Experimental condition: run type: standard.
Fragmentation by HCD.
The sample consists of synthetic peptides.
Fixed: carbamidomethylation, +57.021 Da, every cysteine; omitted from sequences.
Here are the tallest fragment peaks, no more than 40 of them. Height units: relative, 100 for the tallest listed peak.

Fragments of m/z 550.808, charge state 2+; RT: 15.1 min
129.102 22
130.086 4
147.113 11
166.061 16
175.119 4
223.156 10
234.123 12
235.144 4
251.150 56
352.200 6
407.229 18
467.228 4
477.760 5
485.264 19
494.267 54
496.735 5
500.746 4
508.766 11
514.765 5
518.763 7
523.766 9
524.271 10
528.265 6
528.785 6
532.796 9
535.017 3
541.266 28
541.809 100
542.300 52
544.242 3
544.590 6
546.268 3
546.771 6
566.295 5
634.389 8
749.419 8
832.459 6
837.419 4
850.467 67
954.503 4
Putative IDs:
  IHTDVKPYK	firm, 99%
Bonds covered: 7 of 8
Peak identities: 129.10 [y1-H2O]; 130.09 [y1-NH3]; 147.11 [y1]; 223.16 [a2]; 251.15 [b2]; 352.20 [b3]; 407.23 [y3]; 467.23 [b4]; 477.76 [b8 2+]; 485.26 [y8-H2O 2+]; 494.27 [y8 2+]; 541.81 [precursor-H2O 2+]; 542.30 [precursor-NH3 2+]; 566.30 [b5]; 634.39 [y5]; 749.42 [y6]; 832.46 [y7-H2O]; 850.47 [y7]; 954.50 [b8]